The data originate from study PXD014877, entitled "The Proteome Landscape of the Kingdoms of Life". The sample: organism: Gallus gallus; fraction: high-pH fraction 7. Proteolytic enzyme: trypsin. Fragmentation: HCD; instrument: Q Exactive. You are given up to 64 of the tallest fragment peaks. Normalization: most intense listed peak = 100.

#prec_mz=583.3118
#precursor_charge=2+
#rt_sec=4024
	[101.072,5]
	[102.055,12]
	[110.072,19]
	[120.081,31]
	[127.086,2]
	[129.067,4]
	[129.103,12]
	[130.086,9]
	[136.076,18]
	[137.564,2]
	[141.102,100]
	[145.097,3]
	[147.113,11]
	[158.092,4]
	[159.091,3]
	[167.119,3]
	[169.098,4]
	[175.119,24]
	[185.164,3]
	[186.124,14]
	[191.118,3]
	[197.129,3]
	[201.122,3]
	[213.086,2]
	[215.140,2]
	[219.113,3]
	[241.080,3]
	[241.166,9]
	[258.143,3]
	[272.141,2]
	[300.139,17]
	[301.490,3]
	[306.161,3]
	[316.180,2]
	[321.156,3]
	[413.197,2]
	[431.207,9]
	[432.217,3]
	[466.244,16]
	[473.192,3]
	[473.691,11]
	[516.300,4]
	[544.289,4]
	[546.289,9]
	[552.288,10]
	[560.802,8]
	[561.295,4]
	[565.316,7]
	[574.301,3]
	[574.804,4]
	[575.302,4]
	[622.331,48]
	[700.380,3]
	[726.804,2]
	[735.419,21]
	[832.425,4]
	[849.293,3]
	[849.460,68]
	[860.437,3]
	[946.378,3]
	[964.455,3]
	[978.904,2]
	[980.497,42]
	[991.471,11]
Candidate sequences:
* K(+57.02)MNLGVGAYR 75%
* (+57.02)-KMNLGVGAYR 15%
Observed mass: 1164.609 Da
Interpreted peaks under the best match: 101.072 int. GA-CO | 129.067 int. GA | 136.076 imm Y | 158.092 y_1-NH3 | 175.119 y_1 | 300.139 b_2-NH3 | 321.156 y_2-NH3 | 413.197 b_3-H2O | 431.207 b_3 | 466.244 y_4 | 516.300 a_4 | 544.289 b_4 | 565.316 y_5 | 574.301 precursor-H2O²⁺ | 574.804 precursor-NH3²⁺ | 575.302 precursor-NH3²⁺ isotope | 622.331 y_6 | 700.380 b_6 | 735.419 y_7 | 832.425 y_8-NH3 | 849.460 y_8 | 980.497 y_9